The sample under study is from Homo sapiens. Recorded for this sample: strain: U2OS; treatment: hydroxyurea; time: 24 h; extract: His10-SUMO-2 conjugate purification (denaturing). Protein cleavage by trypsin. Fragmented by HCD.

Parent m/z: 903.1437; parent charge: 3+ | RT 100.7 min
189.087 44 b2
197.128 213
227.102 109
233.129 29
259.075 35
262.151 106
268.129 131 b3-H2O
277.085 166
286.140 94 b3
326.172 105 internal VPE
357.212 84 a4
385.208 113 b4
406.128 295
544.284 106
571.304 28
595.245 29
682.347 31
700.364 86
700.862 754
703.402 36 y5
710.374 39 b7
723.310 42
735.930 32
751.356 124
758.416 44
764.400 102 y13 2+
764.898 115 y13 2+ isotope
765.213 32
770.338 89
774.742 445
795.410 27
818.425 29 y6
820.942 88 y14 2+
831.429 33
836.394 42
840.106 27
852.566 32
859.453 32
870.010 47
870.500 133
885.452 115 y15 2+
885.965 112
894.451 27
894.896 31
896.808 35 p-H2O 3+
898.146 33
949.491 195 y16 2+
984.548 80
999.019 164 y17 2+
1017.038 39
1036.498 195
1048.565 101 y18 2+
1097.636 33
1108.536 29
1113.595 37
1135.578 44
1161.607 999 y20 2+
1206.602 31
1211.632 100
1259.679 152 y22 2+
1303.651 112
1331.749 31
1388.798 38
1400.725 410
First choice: STPVPEVVQELPLTSPVDDFRQPR isolated at M+1, probability 0.90
Modifications: none
Elemental formula: C120H192N32O39
Calculated mass: 2705.4024 Da
Matched intensity: 38%
Bond coverage: 11 of 23
Taxon: Homo sapiens
Residues the ladder does not order: S1-T2, P5-E6, P12-D18, F20-R24